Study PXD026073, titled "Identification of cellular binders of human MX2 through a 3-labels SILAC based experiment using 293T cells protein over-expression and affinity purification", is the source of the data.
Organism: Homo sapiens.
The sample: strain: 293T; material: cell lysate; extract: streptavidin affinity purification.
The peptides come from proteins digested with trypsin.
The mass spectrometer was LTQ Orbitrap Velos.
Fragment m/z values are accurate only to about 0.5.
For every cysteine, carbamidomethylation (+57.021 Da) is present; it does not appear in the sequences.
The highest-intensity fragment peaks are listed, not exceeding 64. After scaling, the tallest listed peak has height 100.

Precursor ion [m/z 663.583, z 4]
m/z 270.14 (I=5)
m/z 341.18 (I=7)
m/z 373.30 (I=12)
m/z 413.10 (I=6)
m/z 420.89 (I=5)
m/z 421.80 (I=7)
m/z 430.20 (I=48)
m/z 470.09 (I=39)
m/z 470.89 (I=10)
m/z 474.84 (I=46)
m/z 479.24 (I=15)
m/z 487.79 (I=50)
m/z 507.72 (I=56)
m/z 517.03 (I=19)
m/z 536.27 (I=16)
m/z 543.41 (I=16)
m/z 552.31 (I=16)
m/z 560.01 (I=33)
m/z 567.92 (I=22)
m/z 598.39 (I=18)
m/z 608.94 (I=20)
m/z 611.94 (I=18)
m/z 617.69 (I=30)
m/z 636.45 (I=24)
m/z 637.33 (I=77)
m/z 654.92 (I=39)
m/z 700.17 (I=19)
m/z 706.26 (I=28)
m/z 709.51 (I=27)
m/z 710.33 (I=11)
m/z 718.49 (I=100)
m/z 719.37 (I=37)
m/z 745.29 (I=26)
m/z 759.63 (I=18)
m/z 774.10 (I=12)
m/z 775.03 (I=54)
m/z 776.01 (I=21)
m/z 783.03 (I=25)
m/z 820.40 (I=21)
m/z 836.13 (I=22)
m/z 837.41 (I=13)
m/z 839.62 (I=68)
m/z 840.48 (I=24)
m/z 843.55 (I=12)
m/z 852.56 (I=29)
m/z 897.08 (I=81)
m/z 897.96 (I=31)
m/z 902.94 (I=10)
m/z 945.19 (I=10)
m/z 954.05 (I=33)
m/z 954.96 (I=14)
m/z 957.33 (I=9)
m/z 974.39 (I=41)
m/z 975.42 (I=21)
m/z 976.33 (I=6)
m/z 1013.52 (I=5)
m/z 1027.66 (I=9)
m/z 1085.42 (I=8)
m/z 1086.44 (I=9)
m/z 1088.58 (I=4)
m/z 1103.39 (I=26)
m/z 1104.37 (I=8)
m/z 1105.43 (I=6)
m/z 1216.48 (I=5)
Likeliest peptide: LRHEFHKWSTIIEN(+0.98)NFQEGHK
Posterior probability: 0.90
Also possible: LRHEFHKWSTIIENN(+0.98)FQEGHK [0.05]
The fragments leave the site open.
Mods: deamidation on N14
Protein: Interferon-induced GTP-binding protein Mx1 (MX1, P20591)
Species: Homo sapiens
Observed mass: 2650.303 Da
Order not shown by the fragments: L1-R2, H3-E4, F5-H6, S9-I11, G19-K21
Marked peaks (best match): y3 = 341.18; y4 = 470.09; y6 = 745.29; y6^2 = 373.30; y7^2 = 430.20; y8 = 974.39; y8^2 = 487.79; y9 = 1103.39; y9^2 = 552.31; y10 = 1216.48; y10^2 = 608.94; y13^2 = 759.63; y14^2 = 852.56; y17^3 = 706.26; b2 = 270.14; b4 = 536.27; b6 = 820.40; b7^2 = 474.84; b8^2 = 567.92; b11^2 = 718.49; b12^2 = 775.03; b12^3 = 517.03; b13^2 = 839.62; b13^3 = 560.01; b14^2 = 897.08; b15^2 = 954.05; b15^3 = 636.45; b16^2 = 1027.66; y8-17 = 957.33; y9-18 = 1085.42; y9-17 = 1086.44; y14-18^2 = 843.55; b11-18^2 = 709.51; y5 or b14^3 = 598.39; y8 isotope = 975.42; y9 isotope = 1104.37